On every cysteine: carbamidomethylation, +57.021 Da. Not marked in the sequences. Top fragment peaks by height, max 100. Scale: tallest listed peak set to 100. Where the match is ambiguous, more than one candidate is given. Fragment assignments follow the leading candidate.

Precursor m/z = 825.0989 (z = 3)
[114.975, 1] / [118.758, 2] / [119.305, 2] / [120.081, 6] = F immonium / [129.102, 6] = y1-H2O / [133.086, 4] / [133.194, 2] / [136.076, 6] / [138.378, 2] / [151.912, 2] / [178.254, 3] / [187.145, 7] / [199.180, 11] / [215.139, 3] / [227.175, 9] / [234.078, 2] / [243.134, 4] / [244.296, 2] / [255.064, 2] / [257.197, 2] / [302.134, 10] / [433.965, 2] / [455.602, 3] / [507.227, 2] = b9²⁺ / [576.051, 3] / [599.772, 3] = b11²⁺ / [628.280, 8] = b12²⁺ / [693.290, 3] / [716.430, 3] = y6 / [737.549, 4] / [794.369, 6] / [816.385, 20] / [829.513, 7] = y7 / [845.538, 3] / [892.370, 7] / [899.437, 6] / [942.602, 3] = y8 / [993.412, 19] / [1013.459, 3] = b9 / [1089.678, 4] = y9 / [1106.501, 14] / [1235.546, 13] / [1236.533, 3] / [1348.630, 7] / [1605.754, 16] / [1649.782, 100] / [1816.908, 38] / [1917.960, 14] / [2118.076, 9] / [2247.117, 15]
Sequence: WEDRGPSGQGQGQFLIQQVTLK via the M+1 peak
Confidence: 0.90
Other contenders: n/a
PTMs: none
Theoretical neutral mass: 2471.2557 Da
Neutral mass: 2472.275 Da (M+1 peak)
Stretches of unproven order: W1-Q9, G10-Q11, Q17-K22

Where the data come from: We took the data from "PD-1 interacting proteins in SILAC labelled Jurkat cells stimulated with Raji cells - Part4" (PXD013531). Species: Homo sapiens. Digestion protease: trypsin. The spectra were recorded on Orbitrap Fusion Lumos. Fragments with a clear isotope pattern were recalculated as singly charged ions.